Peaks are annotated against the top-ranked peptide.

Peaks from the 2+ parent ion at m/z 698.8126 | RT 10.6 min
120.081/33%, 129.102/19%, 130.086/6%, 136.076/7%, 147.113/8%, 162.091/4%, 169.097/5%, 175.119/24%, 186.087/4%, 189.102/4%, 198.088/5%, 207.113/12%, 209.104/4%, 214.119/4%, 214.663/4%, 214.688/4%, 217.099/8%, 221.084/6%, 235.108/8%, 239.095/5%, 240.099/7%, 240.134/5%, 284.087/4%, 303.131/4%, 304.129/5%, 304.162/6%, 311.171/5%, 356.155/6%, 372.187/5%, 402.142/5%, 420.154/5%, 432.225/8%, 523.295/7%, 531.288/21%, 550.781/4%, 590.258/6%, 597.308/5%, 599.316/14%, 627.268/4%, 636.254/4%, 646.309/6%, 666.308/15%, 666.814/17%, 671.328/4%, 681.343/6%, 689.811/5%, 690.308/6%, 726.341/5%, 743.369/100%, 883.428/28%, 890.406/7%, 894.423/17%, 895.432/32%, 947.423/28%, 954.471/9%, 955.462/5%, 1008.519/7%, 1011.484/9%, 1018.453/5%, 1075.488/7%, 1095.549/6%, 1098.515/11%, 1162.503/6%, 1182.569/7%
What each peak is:
mz,ion
175.119,y1 +R
304.162,y2 +E
432.225,y3 +Q
531.288,y4 +V
646.309,y5 +D
743.369,y6 +P
372.187,y6²⁺
890.406,y7 +M[Oxidation]
947.423,y8 +G
1018.453,y9 +A
1075.488,y10 +G
1162.503,y11 +S
235.108,b2 +FS
726.341,y6-NH3
883.428,y8-CH4SO
1011.484,y10-CH4SO
1098.515,y11-CH4SO
217.099,b2-H2O
304.129,b3-H2O
590.258,b7-CH4SO
636.254,b7-H2O
207.113,a2
666.814,precursor-CH4SO²⁺
689.811,precursor-H2O²⁺
690.308,precursor-NH3²⁺
186.087,int. GAG
303.131,int. SSGA
120.081,F immonium
Call: FSSGAGM[Oxidation]PDVQER
ID confidence: 0.90
Other possibilities: FSSGSGMPDVQER (0.05)
Theoretical neutral mass: 1395.6089 Da | Precursor mass error: +1.3 ppm | Source protein: Inhibitor of nuclear factor kappa-B kinase subunit epsilon (Ikbke, Q9R0T8) | Location: 479-491

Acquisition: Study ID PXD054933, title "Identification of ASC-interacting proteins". Species: Mus musculus. Immunoprecipitation-mass spectrometry with an anti-ASC antibody was used to find proteins that interact with ASC during NLRP3 inflammasome stimulation. Wild-type and Asc knockout mouse bone marrow-derived macrophages were stimulated with LPS and ATP. The knockout IP serves as the background control. Experimental condition: material: bone marrow-derived macrophages; genotype: wild type; treatment: LPS plus ATP; dose: LPS 500 ng/mL, ATP 5 mM; extract: anti-ASC immunoprecipitation. Digestion: trypsin. Acquired on Q Exactive HF with HCD.